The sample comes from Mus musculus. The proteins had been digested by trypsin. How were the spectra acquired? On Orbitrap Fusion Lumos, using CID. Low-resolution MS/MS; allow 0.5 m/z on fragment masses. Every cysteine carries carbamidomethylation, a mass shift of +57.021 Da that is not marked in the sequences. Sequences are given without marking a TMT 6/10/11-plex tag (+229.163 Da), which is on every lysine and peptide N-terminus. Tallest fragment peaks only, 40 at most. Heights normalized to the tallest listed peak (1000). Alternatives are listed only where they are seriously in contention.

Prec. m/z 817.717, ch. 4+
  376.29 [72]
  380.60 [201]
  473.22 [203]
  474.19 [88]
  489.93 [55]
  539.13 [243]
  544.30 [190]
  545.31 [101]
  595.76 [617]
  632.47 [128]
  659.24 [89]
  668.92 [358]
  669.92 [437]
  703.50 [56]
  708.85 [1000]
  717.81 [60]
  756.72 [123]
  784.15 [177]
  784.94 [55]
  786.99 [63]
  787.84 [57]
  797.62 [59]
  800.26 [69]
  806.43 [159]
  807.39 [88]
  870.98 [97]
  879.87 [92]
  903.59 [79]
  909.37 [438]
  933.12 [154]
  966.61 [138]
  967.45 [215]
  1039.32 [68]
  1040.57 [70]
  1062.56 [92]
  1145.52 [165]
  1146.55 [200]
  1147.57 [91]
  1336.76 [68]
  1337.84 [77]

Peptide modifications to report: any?
No modifications to list.

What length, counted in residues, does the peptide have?
Residue count: 23.

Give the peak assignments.
y1 = 376.29 | y2 = 473.22 | y3 = 544.30 | y4 = 659.24 | y5 = 806.43 | y8 = 1145.52 | y11 2+ = 756.72 | y15 2+ = 966.61 | b3 2+ = 380.60 | b6 2+ = 539.13 | b7 2+ = 595.76 | b8 = 1336.76 | b8 2+ = 668.92 | b9 2+ = 717.81 | b14 3+ = 669.92 | b15 2+ = 1062.56 | b15 3+ or b9-H2O 2+ = 708.85 | y2 isotope = 474.19 | y5 isotope = 807.39

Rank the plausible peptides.
KGDFVALFPPLIHNDPEIFDAPK
How sure: 99%
Also possible: none

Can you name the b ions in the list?
b3, b6, b7, b8, b9, b14 and b15.

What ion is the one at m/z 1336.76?
m/z 1336.76 is labelled b8, which refers to the first 8 residues (KGDFVALF), charge 1+.